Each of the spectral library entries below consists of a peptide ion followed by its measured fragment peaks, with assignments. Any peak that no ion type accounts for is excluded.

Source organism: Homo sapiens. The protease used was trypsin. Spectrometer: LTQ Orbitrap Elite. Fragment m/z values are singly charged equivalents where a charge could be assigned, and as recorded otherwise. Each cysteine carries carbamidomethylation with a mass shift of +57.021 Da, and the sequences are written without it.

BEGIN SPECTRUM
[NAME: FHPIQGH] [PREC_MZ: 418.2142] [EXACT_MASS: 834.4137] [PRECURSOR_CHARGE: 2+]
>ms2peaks
110.071=34 imm H
120.081=7 imm F
156.077=24 y1+
183.149=7 int(PI-CO)
195.089=2 y2-H2O+
211.145=6 int(PI)
213.099=16 y2+
257.140=37 a2+
276.154=3 y5++
285.135=100 b2+
323.146=9 y3-H2O+
324.130=15 y3-NH3+
339.202=10 int(PIQ)
341.158=21 y3+
344.679=10 y6++
396.224=10 int(PIQG)
454.243=5 y4+
534.274=3 y5-NH3+
551.293=85 y5+
END SPECTRUM
Confidence: very strong, 99%